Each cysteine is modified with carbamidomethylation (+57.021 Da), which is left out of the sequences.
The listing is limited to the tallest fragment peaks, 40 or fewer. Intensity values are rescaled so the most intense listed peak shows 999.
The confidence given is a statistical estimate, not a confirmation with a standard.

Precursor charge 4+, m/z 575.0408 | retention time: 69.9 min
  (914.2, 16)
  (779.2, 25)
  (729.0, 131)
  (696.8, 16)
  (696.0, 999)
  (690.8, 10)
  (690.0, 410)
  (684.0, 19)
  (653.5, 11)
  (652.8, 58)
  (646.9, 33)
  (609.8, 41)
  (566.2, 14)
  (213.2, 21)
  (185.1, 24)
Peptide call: LVEENGVEHEGELDRYPLAK, probable
Formula: C100H157N27O35
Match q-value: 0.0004
Source protein: DNA-directed RNA polymerase subunit beta (rpoB, A6QEJ4)
Residues: 694-713
Organism: Staphylococcus aureus
Precursor neutral mass: 2296.134 Da
Order not fixed by the main ion series: N5-V7, E8-K20
Fragment annotation:
696.0,y18+++
690.0,y18-H2O+++
729.0,y19+++
609.8,y16+++
646.9,y17-H2O+++
779.2,y13++
185.1,a2+
213.2,b2+

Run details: Source organism: Staphylococcus aureus subsp. aureus str. Newman. The peptides result from digestion with trypsin. Fragmentation used: CID. Fragment m/z values are accurate only to about 0.5.